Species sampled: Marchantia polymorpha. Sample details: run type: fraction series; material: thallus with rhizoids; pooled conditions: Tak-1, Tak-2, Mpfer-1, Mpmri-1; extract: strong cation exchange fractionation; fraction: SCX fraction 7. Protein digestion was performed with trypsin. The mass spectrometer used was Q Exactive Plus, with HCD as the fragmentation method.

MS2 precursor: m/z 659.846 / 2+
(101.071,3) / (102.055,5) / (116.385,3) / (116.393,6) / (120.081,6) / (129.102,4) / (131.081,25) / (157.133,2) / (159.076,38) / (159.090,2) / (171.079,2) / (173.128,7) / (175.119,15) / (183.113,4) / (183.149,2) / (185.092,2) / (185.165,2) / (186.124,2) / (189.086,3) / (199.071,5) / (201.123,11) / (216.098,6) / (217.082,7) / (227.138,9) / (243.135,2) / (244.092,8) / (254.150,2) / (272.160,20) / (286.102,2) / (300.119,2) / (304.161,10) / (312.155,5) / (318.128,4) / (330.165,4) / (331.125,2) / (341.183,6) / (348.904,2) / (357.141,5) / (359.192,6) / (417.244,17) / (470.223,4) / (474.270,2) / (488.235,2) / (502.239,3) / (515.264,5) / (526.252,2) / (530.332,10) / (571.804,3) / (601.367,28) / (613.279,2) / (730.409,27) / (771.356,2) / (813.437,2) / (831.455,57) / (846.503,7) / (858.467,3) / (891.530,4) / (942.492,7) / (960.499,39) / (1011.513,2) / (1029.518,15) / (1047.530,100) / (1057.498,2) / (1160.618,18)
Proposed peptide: SALSETEALLER - very strong
Modified residues: none
Formula: C55H95N15O22
Explained intensity: 84%
Protein: ArsA/GET3 Anion-transporting ATPase-like domain-containing protein (AXG93_4542s1390, A0A176W0L7)
Residues: 351-362
Protein's organism: Marchantia polymorpha
Residues the ladder does not order: S1-A2
What each peak is:
175.119	y1+
304.161	y2+
417.244	y3+
530.332	y4+
601.367	y5+
730.409	y6+
831.455	y7+
960.499	y8+
1047.530	y9+
1160.618	y10+
159.076	b2+
272.160	b3+
359.192	b4+
488.235	b5+
942.492	y8-H2O+
1029.518	y9-H2O+
515.264	y9-H2O++
571.804	y10-H2O++
254.150	b3-H2O+
341.183	b4-H2O+
470.223	b5-H2O+
771.356	b8-H2O+
131.081	a2+
173.128	internal LS-CO
183.113	internal LS-H2O
189.086	internal SE-CO
199.071	internal SE-H2O
201.123	internal LS
217.082	internal SE
243.135	internal LE
300.119	internal SET-H2O
312.155	internal LSE-H2O
318.128	internal SET
330.165	internal LSE
102.055	imm E